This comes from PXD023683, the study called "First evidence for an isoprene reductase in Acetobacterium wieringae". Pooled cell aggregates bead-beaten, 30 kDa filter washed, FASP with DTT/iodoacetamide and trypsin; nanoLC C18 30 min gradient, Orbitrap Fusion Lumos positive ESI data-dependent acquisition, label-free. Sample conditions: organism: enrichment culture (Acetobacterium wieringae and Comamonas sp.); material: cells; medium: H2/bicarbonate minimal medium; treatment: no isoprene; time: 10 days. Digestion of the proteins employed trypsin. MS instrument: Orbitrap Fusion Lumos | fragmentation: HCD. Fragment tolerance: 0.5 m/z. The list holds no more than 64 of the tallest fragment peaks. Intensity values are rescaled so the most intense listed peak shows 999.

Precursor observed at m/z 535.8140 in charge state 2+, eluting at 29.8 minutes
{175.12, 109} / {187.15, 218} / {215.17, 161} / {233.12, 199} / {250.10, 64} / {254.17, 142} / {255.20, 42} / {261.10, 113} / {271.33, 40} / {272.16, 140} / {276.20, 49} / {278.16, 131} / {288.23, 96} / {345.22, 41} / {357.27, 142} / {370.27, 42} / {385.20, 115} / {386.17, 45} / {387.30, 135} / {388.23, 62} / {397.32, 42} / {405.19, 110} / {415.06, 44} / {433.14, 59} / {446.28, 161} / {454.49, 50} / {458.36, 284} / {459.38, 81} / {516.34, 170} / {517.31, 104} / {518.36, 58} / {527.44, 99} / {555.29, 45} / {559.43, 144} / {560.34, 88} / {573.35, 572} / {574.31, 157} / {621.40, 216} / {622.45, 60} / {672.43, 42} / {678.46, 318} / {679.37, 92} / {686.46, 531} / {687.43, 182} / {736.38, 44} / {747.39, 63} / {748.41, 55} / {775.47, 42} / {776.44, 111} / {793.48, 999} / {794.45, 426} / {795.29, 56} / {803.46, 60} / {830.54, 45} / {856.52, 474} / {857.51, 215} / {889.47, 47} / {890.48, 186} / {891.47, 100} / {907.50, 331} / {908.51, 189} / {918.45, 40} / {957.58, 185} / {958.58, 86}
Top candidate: ITGILGPSGAGK, high
Formula: C47H83N13O15
Precursor error: +0.3 ppm
Explained intensity: 37%
Cleavages seen: 6 of 11
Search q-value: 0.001
Interpreted peaks:
- 187.15: a2 or y2-17
- 215.17: b2
- 254.17: b3-18
- 272.16: b3
- 357.27: a4
- 385.20: b4
- 516.34: y6
- 573.35: y7
- 574.31: y7+i
- 686.46: y8
- 687.43: y8+i
- 856.52: y10
- 857.51: y10+i
- 957.58: y11
- 958.58: y11+i